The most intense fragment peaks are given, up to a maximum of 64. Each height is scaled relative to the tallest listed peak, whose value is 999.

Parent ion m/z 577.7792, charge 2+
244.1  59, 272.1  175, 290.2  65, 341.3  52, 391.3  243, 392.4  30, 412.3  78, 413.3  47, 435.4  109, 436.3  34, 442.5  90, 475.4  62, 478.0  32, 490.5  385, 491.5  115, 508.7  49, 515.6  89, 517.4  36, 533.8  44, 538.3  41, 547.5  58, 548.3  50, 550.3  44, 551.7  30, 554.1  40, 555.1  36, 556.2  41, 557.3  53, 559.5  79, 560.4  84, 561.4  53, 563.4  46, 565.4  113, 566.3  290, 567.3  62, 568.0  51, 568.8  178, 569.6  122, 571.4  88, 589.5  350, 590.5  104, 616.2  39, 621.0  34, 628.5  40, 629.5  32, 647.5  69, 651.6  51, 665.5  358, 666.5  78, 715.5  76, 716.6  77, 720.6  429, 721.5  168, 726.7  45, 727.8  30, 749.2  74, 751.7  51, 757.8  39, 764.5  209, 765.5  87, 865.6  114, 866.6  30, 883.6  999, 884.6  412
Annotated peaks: 391.3: y3; 392.4: y3 isotope; 435.4: b4; 436.3: b4 isotope; 442.5: y7 2+; 490.5: y4; 491.5: y4 isotope; 566.3: b5; 567.3: b5 isotope; 568.8: prec-H2O 2+; 589.5: y5; 590.5: y5 isotope; 647.5: b6-H2O; 665.5: b6; 666.5: b6 isotope; 720.6: y6; 721.5: y6 isotope; 764.5: b7; 765.5: b7 isotope; 865.6: b8; 883.6: y7; 884.6: y7 isotope
Suggested sequence: DGVYMVVTDR 99%
Bonds covered: 6 of 9; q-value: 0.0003

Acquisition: The biological material was derived from Selaginella moellendorffii. Conditions of this sample: run type: fraction series; material: green tissue; extract: native protein extract, size exclusion chromatography; fraction: SEC fraction 30. Proteins were subjected to digestion with trypsin. The instrument used was Orbitrap Fusion Lumos. Fragment tolerance: 0.5 m/z.